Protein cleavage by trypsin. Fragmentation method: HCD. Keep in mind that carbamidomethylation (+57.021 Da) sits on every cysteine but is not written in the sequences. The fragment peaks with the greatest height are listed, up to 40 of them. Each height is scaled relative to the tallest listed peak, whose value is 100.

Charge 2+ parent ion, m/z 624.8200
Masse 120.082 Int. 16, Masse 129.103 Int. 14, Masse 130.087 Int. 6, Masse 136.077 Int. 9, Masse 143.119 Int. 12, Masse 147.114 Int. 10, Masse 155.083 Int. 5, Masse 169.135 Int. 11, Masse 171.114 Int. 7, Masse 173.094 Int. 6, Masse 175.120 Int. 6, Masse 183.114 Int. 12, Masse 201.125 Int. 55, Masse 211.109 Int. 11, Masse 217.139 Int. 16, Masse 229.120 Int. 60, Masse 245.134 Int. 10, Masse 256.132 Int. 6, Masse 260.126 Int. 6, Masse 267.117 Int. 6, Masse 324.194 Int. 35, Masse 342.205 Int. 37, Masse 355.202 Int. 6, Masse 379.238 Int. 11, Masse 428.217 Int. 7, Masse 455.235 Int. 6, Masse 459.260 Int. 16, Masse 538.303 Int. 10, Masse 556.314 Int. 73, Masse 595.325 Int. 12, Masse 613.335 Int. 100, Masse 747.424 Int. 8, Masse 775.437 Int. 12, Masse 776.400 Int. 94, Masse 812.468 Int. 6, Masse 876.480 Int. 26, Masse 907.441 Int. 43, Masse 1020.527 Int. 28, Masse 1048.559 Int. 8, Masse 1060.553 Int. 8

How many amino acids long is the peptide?
Residue count: 12.

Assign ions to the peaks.
147.114 → y(1) +K
459.260 → y(5)
556.314 → y(6) +P
613.335 → y(7) +G
776.400 → y(8) +Y
907.441 → y(9) +M
1020.527 → y(10) +L
229.120 → b(2) +N[+0.9840]I
342.205 → b(3) +L
129.103 → y(1)-H2O
130.087 → y(1)-NH3
538.303 → y(6)-H2O
595.325 → y(7)-H2O
211.109 → b(2)-H2O
324.194 → b(3)-H2O
455.235 → b(4)-H2O
201.125 → a(2)
155.083 → int GP
217.139 → int LM-CO
245.134 → int LM
256.132 → int PGT
136.077 → imm(Y)

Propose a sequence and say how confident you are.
{"N[+0.9840]ILMYGPPGTGK": "almost certain"}

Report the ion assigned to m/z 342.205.
That's b(3) at m/z 342.205, in other words the first 3 residues (NIL), charge 1+.

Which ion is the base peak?
m/z: 613.335 | Ion: y(7) | Description: the last 7 residues (GPPGTGK), charge 1+

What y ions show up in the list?
y1, y5, y6, y7, y8, y9 and y10.

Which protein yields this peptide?
ATPase family AAA domain-containing protein 3A (ATAD3A, Q9NVI7), residues 347 to 358.